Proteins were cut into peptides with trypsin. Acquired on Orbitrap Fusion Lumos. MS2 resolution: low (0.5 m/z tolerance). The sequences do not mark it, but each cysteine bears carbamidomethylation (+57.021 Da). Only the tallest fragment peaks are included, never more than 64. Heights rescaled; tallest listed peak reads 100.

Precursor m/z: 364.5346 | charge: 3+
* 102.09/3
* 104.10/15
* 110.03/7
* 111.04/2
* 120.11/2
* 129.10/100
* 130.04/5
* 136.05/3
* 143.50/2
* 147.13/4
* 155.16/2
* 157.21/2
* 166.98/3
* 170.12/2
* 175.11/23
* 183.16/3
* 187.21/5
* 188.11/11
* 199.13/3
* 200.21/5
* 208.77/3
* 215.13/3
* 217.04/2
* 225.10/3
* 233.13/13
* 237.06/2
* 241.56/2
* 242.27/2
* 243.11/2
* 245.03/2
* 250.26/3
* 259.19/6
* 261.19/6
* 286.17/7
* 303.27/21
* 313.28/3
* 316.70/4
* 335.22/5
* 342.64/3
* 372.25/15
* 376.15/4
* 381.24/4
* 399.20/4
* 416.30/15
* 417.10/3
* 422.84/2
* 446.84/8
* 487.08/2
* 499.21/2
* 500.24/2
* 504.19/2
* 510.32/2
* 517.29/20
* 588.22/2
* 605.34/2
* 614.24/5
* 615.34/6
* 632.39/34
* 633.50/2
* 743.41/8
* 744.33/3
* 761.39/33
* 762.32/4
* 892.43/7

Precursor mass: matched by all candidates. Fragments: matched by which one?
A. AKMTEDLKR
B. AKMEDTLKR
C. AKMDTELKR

B, namely AKMEDTLKR.

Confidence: confident, 99%
Peak annotations:
- 104.10: imm M
- 175.11: y1
- 200.21: b2
- 259.19: y4++
- 286.17: y2-NH3
- 303.27: y2
- 316.70: y5++
- 372.25: y6-H2O++
- 381.24: y6++
- 416.30: y3
- 417.10: y3 iso1
- 446.84: y7++
- 517.29: y4
- 615.34: y5-NH3
- 632.39: y5
- 633.50: y5 iso1
- 743.41: y6-H2O
- 744.33: y6-H2O iso1
- 761.39: y6
- 762.32: y6 iso1
- 892.43: y7